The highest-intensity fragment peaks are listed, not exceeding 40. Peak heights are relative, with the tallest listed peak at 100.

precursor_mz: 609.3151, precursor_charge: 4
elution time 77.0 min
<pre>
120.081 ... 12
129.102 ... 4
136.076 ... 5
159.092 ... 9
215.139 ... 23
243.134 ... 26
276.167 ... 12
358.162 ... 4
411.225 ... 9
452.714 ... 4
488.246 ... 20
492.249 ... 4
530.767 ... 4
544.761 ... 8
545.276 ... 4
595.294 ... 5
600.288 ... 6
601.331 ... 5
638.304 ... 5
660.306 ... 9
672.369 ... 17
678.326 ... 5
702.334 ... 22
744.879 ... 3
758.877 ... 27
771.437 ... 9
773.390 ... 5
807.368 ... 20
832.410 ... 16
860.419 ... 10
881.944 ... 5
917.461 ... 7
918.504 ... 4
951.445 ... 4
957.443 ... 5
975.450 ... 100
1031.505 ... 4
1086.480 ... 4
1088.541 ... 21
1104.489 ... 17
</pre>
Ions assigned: 758.88 b(13)++ | 702.33 b(12)++ | 488.25 y(4) | 672.37 y(6) | 832.41 b(14)++ | 276.17 y(2) | 120.08 immonium F | 771.44 y(7) | 917.46 b(16)++ | 881.94 b(15)++ | 136.08 immonium Y | 601.33 y(5) | 638.30 b(11)++ | 918.50 y(8) | 492.25 b(9)++
Possible sequences:
1. KDPTTGHFVYEQLFVAIPDTR	99%
Mods: none
Elemental formula: C112H168N28O33
Error: -0.6 ppm
Intensity explained: 35%
Backbone bonds with an ion: 9 of 20
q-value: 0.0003
Neutral mass: 2433.231 Da

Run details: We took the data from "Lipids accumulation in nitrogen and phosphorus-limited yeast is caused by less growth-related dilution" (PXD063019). Species in the dataset: Yarrowia lipolytica and Rhodotorula toruloides. The sample: strain: IFO0880; material: cells; method: label-free data-dependent acquisition, Orbitrap Fusion Lumos. For digestion, trypsin was used. Peptide fragmentation: HCD.